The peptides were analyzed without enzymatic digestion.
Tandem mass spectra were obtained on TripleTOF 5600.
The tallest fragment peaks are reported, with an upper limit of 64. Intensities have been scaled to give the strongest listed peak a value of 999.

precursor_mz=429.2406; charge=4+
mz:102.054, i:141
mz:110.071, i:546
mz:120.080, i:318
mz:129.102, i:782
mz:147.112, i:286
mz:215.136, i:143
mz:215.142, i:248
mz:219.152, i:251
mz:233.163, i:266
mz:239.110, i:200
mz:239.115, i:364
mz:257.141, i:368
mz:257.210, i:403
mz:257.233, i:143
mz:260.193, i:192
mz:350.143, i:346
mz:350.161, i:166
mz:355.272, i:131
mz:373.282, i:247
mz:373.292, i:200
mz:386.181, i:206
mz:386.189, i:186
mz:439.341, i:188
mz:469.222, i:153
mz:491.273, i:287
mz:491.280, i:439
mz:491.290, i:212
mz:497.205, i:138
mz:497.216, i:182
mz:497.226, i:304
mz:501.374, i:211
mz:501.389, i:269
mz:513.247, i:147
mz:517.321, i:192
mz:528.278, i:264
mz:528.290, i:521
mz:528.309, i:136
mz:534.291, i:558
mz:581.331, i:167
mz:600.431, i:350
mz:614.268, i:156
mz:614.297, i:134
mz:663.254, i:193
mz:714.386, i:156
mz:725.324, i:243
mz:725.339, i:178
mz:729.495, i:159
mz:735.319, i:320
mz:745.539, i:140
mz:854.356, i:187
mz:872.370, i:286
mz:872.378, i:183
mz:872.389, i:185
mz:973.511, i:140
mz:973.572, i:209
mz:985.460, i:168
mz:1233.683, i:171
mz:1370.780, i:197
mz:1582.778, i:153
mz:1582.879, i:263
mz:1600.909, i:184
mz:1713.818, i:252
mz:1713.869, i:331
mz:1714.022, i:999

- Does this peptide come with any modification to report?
  None to report.

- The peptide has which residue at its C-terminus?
  Lysine [K].

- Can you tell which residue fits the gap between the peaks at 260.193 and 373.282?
  Taking the difference yields 113.089, in agreement with leucine or isoleucine (L/I), residue mass 113.084.

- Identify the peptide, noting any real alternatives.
  LETHFLDEEVKLIK
How sure: 99%

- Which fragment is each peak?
  129.102 [y1-H2O], 534.291 [y13^3], 110.071 [Imm-H], 491.280 [y12^3], 120.080 [Imm-F], 147.112 [y1], 1582.879 [y13-H2O], 215.142 [a2], 373.282 [y3], 501.374 [y4], 973.572 [y8], 386.181 [internal-THF], 1370.780 [y11], 260.193 [y2], 985.460 [b8], 729.495 [y6], 513.247 [internal-HFLD], 102.054 [Imm-E], 355.272 [y3-H2O]